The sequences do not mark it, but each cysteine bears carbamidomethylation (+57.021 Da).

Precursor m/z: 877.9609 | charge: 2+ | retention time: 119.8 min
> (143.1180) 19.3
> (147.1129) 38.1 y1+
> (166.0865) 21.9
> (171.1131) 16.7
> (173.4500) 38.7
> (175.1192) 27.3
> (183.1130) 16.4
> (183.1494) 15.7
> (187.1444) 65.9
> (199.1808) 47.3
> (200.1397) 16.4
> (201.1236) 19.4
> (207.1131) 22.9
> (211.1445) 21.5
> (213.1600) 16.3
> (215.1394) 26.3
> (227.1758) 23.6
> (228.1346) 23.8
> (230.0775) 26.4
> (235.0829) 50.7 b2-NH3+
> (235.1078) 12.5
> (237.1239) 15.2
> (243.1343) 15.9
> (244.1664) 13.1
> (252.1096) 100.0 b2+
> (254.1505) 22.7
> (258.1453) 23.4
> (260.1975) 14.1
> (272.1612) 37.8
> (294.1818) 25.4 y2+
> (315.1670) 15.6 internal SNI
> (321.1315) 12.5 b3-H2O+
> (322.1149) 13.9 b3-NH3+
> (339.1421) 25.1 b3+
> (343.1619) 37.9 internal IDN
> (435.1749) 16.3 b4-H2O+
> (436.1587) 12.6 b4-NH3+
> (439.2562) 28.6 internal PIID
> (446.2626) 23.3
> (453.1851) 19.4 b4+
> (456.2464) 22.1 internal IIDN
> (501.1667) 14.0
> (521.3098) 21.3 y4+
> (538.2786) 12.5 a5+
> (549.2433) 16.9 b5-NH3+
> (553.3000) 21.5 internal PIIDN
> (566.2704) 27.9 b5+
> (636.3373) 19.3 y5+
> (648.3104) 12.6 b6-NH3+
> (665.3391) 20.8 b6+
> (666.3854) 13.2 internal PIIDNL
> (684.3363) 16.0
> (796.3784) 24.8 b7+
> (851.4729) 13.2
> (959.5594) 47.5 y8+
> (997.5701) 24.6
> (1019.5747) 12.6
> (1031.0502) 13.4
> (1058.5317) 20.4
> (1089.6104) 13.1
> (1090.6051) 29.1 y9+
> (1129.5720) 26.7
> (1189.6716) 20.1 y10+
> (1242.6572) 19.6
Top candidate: NHSNIVMPIIDNLFK 0.90
Monoisotopic mass: 1753.9185 Da | Precursor error: -6.4 ppm | Explained intensity: 46% | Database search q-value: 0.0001 | From protein: Universal bacterial protein YeaZ (yeaZ, D5REG8) | Position in protein: 35-49 | Protein's organism: Fusobacterium nucleatum | Measured neutral mass: 1753.907 Da

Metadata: The sample originates from Fusobacterium nucleatum subsp. nucleatum ATCC 23726. Experimental condition: strain: ATCC 23726; material: cells; genome: NZ_CP028109.1. Digestion enzyme: trypsin. Mass spectrometer Orbitrap Fusion, fragmentation HCD.